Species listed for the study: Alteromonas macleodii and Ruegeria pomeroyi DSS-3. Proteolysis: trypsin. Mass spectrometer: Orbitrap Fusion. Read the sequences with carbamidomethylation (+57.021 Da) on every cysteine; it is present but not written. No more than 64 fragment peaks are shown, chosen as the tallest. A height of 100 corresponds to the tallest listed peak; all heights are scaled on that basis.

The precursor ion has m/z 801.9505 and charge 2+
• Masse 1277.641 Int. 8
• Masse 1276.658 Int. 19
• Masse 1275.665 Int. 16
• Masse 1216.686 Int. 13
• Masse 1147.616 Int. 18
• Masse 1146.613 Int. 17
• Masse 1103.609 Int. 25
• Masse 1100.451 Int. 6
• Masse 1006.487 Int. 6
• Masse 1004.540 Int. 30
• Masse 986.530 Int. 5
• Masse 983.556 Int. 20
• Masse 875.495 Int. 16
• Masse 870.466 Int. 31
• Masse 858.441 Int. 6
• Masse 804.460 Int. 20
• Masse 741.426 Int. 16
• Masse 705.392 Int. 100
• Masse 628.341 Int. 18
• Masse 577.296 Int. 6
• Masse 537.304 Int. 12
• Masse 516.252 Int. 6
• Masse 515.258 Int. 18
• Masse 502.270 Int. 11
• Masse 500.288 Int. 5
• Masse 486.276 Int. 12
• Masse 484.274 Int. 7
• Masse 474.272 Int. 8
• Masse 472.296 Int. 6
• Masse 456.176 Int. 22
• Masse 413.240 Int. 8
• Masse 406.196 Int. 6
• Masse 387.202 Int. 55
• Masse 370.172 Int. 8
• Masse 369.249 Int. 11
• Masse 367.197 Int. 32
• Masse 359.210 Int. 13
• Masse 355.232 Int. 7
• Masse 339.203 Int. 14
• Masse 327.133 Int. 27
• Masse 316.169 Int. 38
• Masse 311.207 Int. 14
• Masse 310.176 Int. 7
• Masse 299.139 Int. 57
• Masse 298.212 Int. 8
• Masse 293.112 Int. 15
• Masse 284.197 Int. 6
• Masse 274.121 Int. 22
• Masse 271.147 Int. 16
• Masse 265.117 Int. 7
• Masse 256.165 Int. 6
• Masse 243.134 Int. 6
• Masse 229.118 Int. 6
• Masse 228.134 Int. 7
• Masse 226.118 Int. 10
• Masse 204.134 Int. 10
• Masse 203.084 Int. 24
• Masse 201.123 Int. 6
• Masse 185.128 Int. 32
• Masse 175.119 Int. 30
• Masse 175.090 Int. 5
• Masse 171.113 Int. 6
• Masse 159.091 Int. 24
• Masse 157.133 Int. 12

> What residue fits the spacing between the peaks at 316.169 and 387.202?
The match is alanine (A): gap 71.033, residue mass 71.037.

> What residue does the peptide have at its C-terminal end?
K (lysine).

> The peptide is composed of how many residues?
Peptide length = 16 residues.

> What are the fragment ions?
157.133,a2
185.128,b2
204.134,y2
226.118,PAG internal
274.121,AMA internal
284.197,ALV internal
316.169,b3
339.203,AVPA internal
359.210,a4
367.197,y3
387.202,b4
413.240,ALVE internal
472.296,a5
500.288,b5
537.304,y5
705.392,y7
804.460,y8
875.495,y9
986.530,y10-H2O
1004.540,y10
1103.609,y11
1216.686,y12

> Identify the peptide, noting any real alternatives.
IAMALVEAVPAGIYGK (very strong, 99%)
Looks chimeric with: YYEYIELLQPDR/2 at m/z 801.40, with y1 175.119, b2 327.133, b3 456.176, y4 515.258, y5 628.341, y6 741.426, y7 870.466, y8 983.556, y9 1146.613